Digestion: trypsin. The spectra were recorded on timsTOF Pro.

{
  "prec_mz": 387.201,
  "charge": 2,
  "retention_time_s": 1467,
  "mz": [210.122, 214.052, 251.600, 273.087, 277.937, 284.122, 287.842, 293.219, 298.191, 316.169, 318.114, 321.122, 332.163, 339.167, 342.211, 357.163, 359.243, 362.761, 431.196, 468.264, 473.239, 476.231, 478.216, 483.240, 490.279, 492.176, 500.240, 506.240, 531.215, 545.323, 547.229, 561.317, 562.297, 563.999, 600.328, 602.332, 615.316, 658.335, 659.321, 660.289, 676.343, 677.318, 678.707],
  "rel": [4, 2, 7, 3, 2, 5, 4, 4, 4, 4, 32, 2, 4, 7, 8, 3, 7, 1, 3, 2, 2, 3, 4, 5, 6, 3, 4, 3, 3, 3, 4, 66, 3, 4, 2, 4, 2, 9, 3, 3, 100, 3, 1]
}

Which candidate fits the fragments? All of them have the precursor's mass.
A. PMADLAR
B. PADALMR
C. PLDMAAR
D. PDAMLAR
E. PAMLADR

It is D, PDAMLAR.

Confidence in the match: fairly high, 95%
Fragment matches: 284.122: b3; 316.169: int. AML; 318.114: int. DAM; 342.211: y3-NH3; 359.243: y3; 431.196: int. DAML; 490.279: y4; 561.317: y5; 658.335: y6-H2O; 659.321: y6-NH3; 676.343: y6